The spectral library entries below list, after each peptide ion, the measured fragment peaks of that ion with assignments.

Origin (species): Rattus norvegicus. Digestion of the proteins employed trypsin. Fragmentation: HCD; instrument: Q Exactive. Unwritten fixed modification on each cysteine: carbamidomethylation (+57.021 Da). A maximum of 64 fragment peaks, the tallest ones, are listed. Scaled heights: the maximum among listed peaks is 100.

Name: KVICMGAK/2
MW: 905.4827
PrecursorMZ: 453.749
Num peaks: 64
147.113 100 y1
155.118 22
157.133 31
158.092 10
166.061 17
173.128 29
175.119 68
179.049 13
183.113 11
183.149 31
187.108 11
189.087 11
201.123 30 y2-NH3
204.135 11
209.092 12
211.144 12 b2-NH3
212.118 12
218.150 14 y2
219.116 52
223.156 15
246.182 13
247.111 16
251.149 28 b4^2
257.140 23
262.139 11
268.108 20
274.122 14
275.172 18 y3
276.067 11
276.102 28
276.171 11
280.111 64
285.134 41
294.181 15
308.105 12
318.149 10
375.199 28
380.176 16
406.210 26 y4
420.136 11 CMGA internal
422.170 12
436.199 17
437.187 14
491.234 17
504.240 18
511.225 12
529.236 19
535.253 12
562.259 15
566.239 32 y5
591.271 55
604.322 19
622.284 44
630.288 10
632.313 12 b5
636.302 11
658.277 44
663.321 60
665.270 19
679.324 80 y6
704.352 15
722.295 22
772.373 22
778.394 68 y7
Estimated probability: 0.99

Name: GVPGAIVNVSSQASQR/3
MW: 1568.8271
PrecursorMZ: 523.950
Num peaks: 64
142.123 9
143.118 17
147.113 49
155.081 29
157.097 10 b2
171.076 11
171.113 14
173.128 10
175.119 60 y1
183.113 15
185.165 15
186.124 9
187.108 16
187.144 86
197.129 11
200.139 22
201.124 13
214.120 14
215.103 11
215.139 27
216.098 12
226.118 42 PGA internal
239.113 12
244.166 22
249.123 39
277.119 28
283.111 17
286.152 15 y2-NH3
300.802 12
301.185 28
310.177 39
311.208 18
322.188 25
339.202 48 PGAI internal
390.211 36 y3
406.158 12
435.269 10
438.269 30 PGAIV internal
448.254 18
461.246 59 y4
493.713 9
515.256 14
535.286 36
550.298 14
552.312 55 PGAIVN internal
561.331 20
589.307 42 y5
633.326 10
649.333 9
651.380 19
655.342 11
676.337 80 y6
699.341 10
727.353 20
733.347 15
747.383 24
757.389 15
763.369 100 y7
860.460 22
862.445 14 y8
976.469 21 y9
989.511 22
1075.543 13 y10
1151.583 17
Estimated probability: 0.99

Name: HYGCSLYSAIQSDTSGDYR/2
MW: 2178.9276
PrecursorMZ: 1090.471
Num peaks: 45
175.119 14 y1
208.968 5
228.114 7
273.135 50 a2
300.792 12
301.129 83 b2
302.909 4
338.182 100 y2
340.139 10 b3-H2O
358.150 5 b3
481.236 5
518.180 6 b4
553.244 4
690.309 6
698.312 33 y6
700.287 9 b6-H2O
710.511 4
718.298 20 b6
732.676 5
813.340 7 y7
853.359 6 a7
881.357 16 b7
900.373 13 y8
968.399 9 b8
1028.427 16 y9
1039.430 8 b9
1081.454 8 prec-H2O^2
1141.501 15 y10
1152.510 15 b10
1212.536 13 y11
1280.548 6 b11
1299.574 31 y12
1418.696 6
1462.642 31 y13
1464.594 6 b13-H2O
1482.581 6
1483.618 8
1623.741 5
1662.723 11
1663.698 5
1822.778 8 y16
1842.739 19 b17
1879.816 49 y17
1880.782 45
2042.844 8 y18
Estimated probability: 0.99

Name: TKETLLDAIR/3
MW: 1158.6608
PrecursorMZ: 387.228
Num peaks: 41
141.102 8
143.118 12
147.113 26
155.083 6
157.134 89 AI-CO internal
158.093 14 y1-NH3
159.092 13
173.128 10
175.119 100 y1
183.113 8
183.149 6
185.093 6
185.129 16 AI internal
185.165 14
197.128 5 TL-H2O internal
201.123 35 LD-CO internal
213.747 6
215.139 9 TL internal
229.119 5 LD internal
230.152 8 b2
243.135 6
260.197 10
271.177 8 y2-NH3
272.172 36
286.151 12
288.204 12 y2
300.819 7
347.230 10
359.194 10 b3
359.237 40 y3
370.178 10
460.243 11 b4
460.311 9
474.266 61 y4
545.324 8
555.316 7 b5-H2O
571.343 12
573.323 13 b5
587.351 18 y5
589.358 44
590.350 8
Estimated probability: 0.99

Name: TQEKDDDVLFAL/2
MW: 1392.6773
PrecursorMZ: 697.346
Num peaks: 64
141.102 10
147.113 14
157.134 19
169.097 11
173.128 25
175.119 38
183.150 10
185.128 9 y2-H2O
185.165 12
186.124 12
187.108 15
187.144 17
191.118 50
199.109 9
199.181 9
201.124 35
203.140 64 y2
213.160 13
215.139 14
219.113 68
219.149 17
227.177 9
230.114 26 b2
231.114 17
233.164 17
240.134 9
244.166 11
245.095 20
261.160 26
300.157 9
300.814 11
305.183 9
330.180 24
332.198 10 y3-H2O
342.129 9 b3-NH3
348.192 12
350.206 9 y3
359.155 9 b3
385.255 11
412.230 18
466.199 12 b8^2
476.230 22
483.216 10
624.308 22
626.315 9
686.337 15
688.307 29
702.303 14
797.359 10
807.385 11
815.374 18
832.333 38 b7
848.419 25
920.357 9
924.493 10
931.403 94 b8
945.419 11
987.470 9
988.477 12
1026.473 10 b9-H2O
1027.473 13 b9-NH3
1044.480 100 b9
1093.594 11
1191.550 9 b10
Estimated probability: 0.99